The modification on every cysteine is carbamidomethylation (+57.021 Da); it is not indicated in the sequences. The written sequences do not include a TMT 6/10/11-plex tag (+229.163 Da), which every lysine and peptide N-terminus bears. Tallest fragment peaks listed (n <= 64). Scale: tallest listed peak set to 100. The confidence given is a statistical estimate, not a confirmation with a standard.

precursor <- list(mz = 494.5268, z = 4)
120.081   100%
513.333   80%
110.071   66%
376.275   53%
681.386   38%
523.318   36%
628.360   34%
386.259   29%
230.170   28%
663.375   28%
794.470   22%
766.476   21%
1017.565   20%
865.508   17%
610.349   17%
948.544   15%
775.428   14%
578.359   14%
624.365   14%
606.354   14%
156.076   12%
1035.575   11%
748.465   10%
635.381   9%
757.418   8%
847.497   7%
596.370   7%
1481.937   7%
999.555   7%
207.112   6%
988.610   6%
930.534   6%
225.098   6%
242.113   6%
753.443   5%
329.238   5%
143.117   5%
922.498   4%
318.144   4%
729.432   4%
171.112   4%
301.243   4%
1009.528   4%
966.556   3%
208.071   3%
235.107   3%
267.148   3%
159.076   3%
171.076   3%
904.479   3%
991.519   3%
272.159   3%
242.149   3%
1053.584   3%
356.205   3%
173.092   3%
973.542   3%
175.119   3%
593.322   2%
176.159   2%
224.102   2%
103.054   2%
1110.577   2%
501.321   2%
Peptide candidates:
  VGHTGLATSFFN(+0.98)HK | 99%
Formula: C85[13C]8H141N21[15N]2O24
Calculated mass: 1974.0729 Da
Error: +2.6 ppm
Intensity explained: 83%
Protein's organism: Nematostella vectensis
Precursor neutral mass: 1974.078 Da
Residues whose order the peaks leave open: none
Peak annotations:
y1 376.275
y2 513.333
y3 628.360
y4 775.428
y5 922.498
y6 1009.528
y7 1110.577
b1 329.238
b2 386.259
b3 523.318
b4 624.365
b5 681.386
b6 794.470
b7 865.508
b8 966.556
b9 1053.584
y3-H2O 610.349
y4-H2O 757.418
y6-H2O 991.519
b4-H2O 606.354
b5-H2O 663.375
b7-H2O 847.497
b8-H2O 948.544
b9-H2O 1035.575
a1 301.243
a4 596.370
a6 766.476
int(GL-CO) 143.117
int(TG) 159.076
int(GL) 171.112
int(AT) 173.092
int(SF-CO) 207.112
int(SF) 235.107
int(GLA) 242.149
int(TGL) 272.159
imm(H) 110.071
imm(F) 120.081
intact tag 230.170

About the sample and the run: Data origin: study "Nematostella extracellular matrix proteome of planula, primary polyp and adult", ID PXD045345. The sample analysed here came from Nematostella vectensis. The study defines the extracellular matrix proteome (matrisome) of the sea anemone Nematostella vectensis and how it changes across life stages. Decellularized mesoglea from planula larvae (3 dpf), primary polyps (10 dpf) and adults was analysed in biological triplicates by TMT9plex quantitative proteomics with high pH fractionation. The protease here was trypsin. Data acquired on Q Exactive.